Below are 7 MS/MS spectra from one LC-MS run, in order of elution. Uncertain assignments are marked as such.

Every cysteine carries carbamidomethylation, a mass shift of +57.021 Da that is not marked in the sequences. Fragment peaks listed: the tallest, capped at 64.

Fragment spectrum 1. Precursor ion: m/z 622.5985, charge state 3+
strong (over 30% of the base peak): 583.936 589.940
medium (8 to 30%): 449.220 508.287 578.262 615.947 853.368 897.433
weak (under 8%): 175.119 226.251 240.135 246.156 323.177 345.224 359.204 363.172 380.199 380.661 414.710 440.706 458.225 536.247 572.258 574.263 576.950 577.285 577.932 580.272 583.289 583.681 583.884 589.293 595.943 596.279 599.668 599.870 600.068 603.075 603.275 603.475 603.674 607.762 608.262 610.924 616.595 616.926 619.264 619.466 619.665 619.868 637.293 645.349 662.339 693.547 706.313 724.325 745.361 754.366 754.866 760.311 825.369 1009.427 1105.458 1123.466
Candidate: YRDTTSESS(+79.97)NHYVAR
Assignment confidence: 80%
Alternative assignments: YRDTTSES(+79.97)SNHYVAR - 15%
The doubt is over which residue is modified.
Annotation for the leading candidate: y1 = 175.119 | y2 = 246.156 | y3 = 345.224 | y4 = 508.287 | y5 = 645.349 | y5²⁺ = 323.177 | y6²⁺ = 380.199 | b4 = 536.247 | b5 = 637.293 | b6 = 724.325 | b7 = 853.368 | y7-H3PO4²⁺ = 414.710 | y8-H3PO4²⁺ = 458.225 | b6-H2O = 706.313 | b9-H3PO4 = 1009.427 | b10-H3PO4 = 1123.466 | a7 = 825.369 | p-H3PO4³⁺ = 589.940 | p-H2O³⁺ = 616.595 | p-NH3³⁺ = 616.926

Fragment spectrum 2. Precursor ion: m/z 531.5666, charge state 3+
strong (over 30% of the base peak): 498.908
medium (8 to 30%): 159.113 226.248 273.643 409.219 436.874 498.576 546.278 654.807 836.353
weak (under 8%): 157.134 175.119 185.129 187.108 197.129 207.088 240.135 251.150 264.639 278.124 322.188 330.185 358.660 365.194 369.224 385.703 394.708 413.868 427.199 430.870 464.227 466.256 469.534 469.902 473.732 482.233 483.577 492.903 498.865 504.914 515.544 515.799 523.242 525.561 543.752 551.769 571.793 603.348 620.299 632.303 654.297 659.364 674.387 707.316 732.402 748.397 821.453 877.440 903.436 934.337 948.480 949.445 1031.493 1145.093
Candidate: SVS(+79.97)HAQDELHSFR
Assignment confidence: 98%
Chemical formula: C64H98N21O25P; Precursor error: -0.0 ppm; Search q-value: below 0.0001
Annotation: y1 = 175.119 | y2 = 322.188 | y3 = 409.219 | y4 = 546.278 | y4²⁺ = 273.643 | y5 = 659.364 | y5²⁺ = 330.185 | y6²⁺ = 394.708 | y7 = 903.436 | y8 = 1031.493 | y9²⁺ = 551.769 | y10²⁺ = 620.299 | y10³⁺ = 413.868 | y11³⁺ = 469.534 | b2 = 187.108 | b8 = 934.337 | y4-H2O²⁺ = 264.639 | y6-H2O²⁺ = 385.703 | y11-H3PO4²⁺ = 654.807 | b5-H3PO4 = 464.227 | b7-H3PO4 = 707.316 | b8-H3PO4 = 836.353 | b9-H3PO4 = 949.445 | b10-H3PO4²⁺ = 543.752 | a2 = 159.113 | p-H3PO4³⁺ = 498.908 | p-H2O³⁺ = 525.561 | internal LH = 251.150

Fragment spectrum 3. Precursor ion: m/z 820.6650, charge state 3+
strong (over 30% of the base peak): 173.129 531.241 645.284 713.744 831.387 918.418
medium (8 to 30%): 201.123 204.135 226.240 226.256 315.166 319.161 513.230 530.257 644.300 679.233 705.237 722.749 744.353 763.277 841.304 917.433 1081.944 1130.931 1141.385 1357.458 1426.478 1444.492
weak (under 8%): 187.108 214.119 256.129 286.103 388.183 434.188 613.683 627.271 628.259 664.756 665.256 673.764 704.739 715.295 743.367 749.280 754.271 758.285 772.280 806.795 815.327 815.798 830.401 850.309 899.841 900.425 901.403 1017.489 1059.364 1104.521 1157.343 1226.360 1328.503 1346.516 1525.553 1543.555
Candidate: TVNY(+79.97)DSHDETDSVSSVNPDNGK
Assignment confidence: 75%
Alternative assignments: TVNYDS(+79.97)HDETDSVSSVNPDNGK - 20%
The doubt is over which residue is modified.
Annotation for the leading candidate: y2 = 204.135 | y5 = 530.257 | y6 = 644.300 | y7 = 743.367 | y8 = 830.401 | y9 = 917.433 | b2 = 201.123 | b3 = 315.166 | b9 = 1141.385 | b11 = 1357.458 | b11²⁺ = 679.233 | b12 = 1444.492 | b12²⁺ = 722.749 | b13 = 1543.555 | b13²⁺ = 772.280 | b14²⁺ = 815.798 | y2-NH3 = 187.108 | y5-NH3 = 513.230 | y6-NH3 = 627.271 | b12-H2O = 1426.478 | b12-H2O²⁺ = 713.744 | b13-H2O = 1525.553 | b13-H2O²⁺ = 763.277 | b14-H2O²⁺ = 806.795 | b15-H2O²⁺ = 850.309 | b16-H2O²⁺ = 899.841 | a2 = 173.129 | internal VN = 214.119 | internal SSVN = 388.183

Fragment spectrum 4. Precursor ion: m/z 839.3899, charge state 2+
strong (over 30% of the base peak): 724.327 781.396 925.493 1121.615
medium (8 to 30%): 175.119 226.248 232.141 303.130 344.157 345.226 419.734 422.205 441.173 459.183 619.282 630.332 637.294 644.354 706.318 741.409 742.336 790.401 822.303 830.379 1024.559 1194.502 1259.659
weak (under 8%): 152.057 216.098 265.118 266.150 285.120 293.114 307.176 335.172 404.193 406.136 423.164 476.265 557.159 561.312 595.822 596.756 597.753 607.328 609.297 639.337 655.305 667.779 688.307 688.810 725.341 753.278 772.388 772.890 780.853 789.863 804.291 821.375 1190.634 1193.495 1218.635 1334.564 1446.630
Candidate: TGGSSS(+79.97)PVSPPPAMIGR
Assignment confidence: 98%
Chemical formula: C67H113N20O26PS; Precursor error: +3.5 ppm; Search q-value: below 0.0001
Annotation: y1 = 175.119 | y2 = 232.141 | y3 = 345.226 | y4 = 476.265 | y6 = 644.354 | y7 = 741.409 | y8²⁺ = 419.734 | y9 = 925.493 | y10 = 1024.559 | y11 = 1121.615 | y11²⁺ = 561.312 | b3 = 216.098 | b4 = 303.130 | b6 = 557.159 | b8 = 753.278 | b15 = 1446.630 | y12-H3PO4 = 1190.634 | y12-H3PO4²⁺ = 595.822 | y13-H3PO4²⁺ = 639.337 | b4-H2O = 285.120 | b6-H3PO4 = 459.183 | b8-H3PO4 = 655.305 | b9-H3PO4 = 742.336 | b9-H2O = 822.303 | p-H3PO4²⁺ = 790.401 | p-H2O²⁺ = 830.379 | internal PPA = 266.150 | internal PPPAMI = 607.328

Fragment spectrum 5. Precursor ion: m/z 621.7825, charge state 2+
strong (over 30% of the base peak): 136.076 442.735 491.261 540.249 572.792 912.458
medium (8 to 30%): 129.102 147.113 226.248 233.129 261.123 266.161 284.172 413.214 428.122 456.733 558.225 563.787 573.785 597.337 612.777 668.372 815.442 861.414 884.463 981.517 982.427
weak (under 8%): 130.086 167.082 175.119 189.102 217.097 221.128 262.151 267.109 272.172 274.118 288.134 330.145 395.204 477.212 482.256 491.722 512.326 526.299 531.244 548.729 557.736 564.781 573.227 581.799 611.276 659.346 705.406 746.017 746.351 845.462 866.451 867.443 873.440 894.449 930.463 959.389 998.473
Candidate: YPS(+79.97)FAALEHK
Assignment confidence: 99%
Chemical formula: C55H80N13O18P; Precursor error: +1.8 ppm; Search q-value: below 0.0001
Annotation: y1 = 147.113 | y2 = 284.172 | y3 = 413.214 | y4 = 526.299 | y5 = 597.337 | y6 = 668.372 | y7 = 815.442 | y8²⁺ = 491.722 | y9²⁺ = 540.249 | b2 = 261.123 | b3 = 428.122 | b8 = 959.389 | b9²⁺ = 548.729 | y1-H2O = 129.102 | y1-NH3 = 130.086 | y2-H2O = 266.161 | y3-H2O = 395.204 | y8-H3PO4 = 884.463 | y8-H3PO4²⁺ = 442.735 | y9-H3PO4 = 981.517 | y9-H3PO4²⁺ = 491.261 | y9-H2O²⁺ = 531.244 | b3-H3PO4 = 330.145 | b4-H3PO4 = 477.212 | b8-H3PO4 = 861.414 | b9-H3PO4 = 998.473 | a2 = 233.129 | p-H3PO4²⁺ = 572.792 | p-H2O²⁺ = 612.777 | internal EH = 267.109 | Imm-Y = 136.076

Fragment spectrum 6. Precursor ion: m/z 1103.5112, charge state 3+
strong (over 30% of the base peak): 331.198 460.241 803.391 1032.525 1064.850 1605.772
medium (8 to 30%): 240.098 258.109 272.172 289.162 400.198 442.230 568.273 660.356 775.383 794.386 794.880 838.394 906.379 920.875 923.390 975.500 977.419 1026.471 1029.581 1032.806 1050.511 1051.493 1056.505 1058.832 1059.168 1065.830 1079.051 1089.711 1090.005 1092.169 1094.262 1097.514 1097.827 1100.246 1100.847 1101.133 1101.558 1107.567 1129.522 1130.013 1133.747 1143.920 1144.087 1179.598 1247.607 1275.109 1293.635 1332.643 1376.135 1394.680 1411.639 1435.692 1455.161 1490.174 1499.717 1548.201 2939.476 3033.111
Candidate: VNWSASDYKPVSTTS(+79.97)PNTNFGSLDSIEPSK
Assignment confidence: 85%
Alternative assignments: VNWSASDYKPVSTT(+79.97)SPNTNFGSLDSIEPSK - 5%
The doubt is over which residue is modified.
Chemical formula: C141H215N36O54P; Precursor error: +5.9 ppm
Annotation for the leading candidate: y3 = 331.198 | y4 = 460.241 | y6 = 660.356 | y7 = 775.383 | y9 = 975.500 | y10 = 1032.525 | y11 = 1179.598 | y12 = 1293.635 | y13 = 1394.680 | y15 = 1605.772 | y15²⁺ = 803.391 | y21²⁺ = 1129.522 | y25²⁺ = 1376.135 | y26²⁺ = 1411.639 | y27²⁺ = 1455.161 | y28²⁺ = 1548.201 | b3 = 400.198 | b8 = 923.390 | b9 = 1051.493 | b11 = 1247.607 | b13 = 1435.692 | y4-H2O = 442.230 | y15-H2O²⁺ = 794.386 | y15-NH3²⁺ = 794.880 | b20-H3PO4²⁺ = 1090.005 | p-NH3³⁺ = 1097.827

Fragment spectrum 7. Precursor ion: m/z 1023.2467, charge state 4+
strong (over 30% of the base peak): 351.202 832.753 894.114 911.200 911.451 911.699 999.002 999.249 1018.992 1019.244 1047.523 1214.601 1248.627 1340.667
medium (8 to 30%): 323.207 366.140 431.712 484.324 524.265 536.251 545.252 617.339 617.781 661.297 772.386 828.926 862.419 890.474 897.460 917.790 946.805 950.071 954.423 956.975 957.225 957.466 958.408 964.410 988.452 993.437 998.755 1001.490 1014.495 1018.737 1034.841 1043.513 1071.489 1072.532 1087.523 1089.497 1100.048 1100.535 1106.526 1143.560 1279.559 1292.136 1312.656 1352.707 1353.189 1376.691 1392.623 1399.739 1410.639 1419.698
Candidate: APS(+79.97)LPGGSQLTYSAPSPLSNSGFHLSGLSQGPHYGGNLTR
Assignment confidence: 45%
Alternative assignments: APSLPGGS(+79.97)QLTYSAPSPLSNSGFHLSGLSQGPHYGGNLTR - 45%
The doubt is over which residue is modified.
Annotation for the leading candidate: y6 = 617.339 | y15²⁺ = 772.386 | y16²⁺ = 828.926 | y17²⁺ = 897.460 | y21²⁺ = 1100.048 | y22²⁺ = 1143.560 | y24²⁺ = 1248.627 | y24³⁺ = 832.753 | y25²⁺ = 1292.136 | y26²⁺ = 1340.667 | y26³⁺ = 894.114 | y27³⁺ = 917.790 | y28²⁺ = 1419.698 | y28³⁺ = 946.805 | y30³⁺ = 1034.841 | y31³⁺ = 1072.532 | y36³⁺ = 1214.601 | b10 = 988.452 | b11 = 1089.497 | b14 = 1410.639 | b4-H3PO4 = 351.202 | b10-H3PO4 = 890.474 | b11-H2O = 1071.489 | b14-H3PO4 = 1312.656 | b14-H2O = 1392.623 | p-H3PO4⁴⁺ = 998.755 | p-H2O⁴⁺ = 1018.737 | p-NH3⁴⁺ = 1018.992 | p-H3PO4⁴⁺ isotope = 999.002 | p-H3PO4⁴⁺ 2nd isotope = 999.249 | p-NH3⁴⁺ isotope = 1019.244

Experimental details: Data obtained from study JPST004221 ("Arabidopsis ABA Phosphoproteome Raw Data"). The material is from Arabidopsis thaliana. Digestion was done with trypsin. Note that the data were acquired on Q Exactive with HCD fragmentation.